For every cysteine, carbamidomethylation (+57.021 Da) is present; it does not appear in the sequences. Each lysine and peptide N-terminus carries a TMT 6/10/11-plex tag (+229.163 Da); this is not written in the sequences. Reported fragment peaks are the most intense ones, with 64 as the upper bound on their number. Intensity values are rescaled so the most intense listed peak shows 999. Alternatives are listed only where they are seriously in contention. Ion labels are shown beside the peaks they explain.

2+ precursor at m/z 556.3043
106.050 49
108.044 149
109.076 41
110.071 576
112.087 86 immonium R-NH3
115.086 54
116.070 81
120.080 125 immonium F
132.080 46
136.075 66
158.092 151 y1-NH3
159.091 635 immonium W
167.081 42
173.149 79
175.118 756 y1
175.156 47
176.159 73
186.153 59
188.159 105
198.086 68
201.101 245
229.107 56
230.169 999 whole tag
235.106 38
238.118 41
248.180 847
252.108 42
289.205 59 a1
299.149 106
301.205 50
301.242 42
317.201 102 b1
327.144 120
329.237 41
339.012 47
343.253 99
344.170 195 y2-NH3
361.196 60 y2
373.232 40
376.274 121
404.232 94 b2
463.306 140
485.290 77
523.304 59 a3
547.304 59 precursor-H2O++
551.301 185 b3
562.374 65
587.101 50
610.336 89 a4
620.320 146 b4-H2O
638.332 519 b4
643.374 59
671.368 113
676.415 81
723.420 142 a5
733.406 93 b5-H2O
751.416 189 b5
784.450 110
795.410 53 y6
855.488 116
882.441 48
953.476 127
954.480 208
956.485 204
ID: SSFSIWR
Est. probability: 0.98
Modifications: only the fixed ones; Molecular formula: C49[13C]4H79N12[15N]O13; Calculated mass: 1110.6025 Da; Mass error: -7.6 ppm; Share of listed intensity explained: 50%; Bonds covered: 6 of 6; Organism: Mus musculus; Neutral mass: 1110.594 Da; Residues the ladder does not order: none

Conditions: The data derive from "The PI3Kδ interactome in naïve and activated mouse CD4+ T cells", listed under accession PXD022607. The analysed material came from Mus musculus. Sample details: material: CD4+ T cell blasts; extract: streptavidin affinity purification; mixed: p110δ-AviTag vs control pull-down, unstimulated vs TCR-stimulated. The protease used was trypsin. Acquisition details: instrument Q Exactive Plus, fragmentation HCD.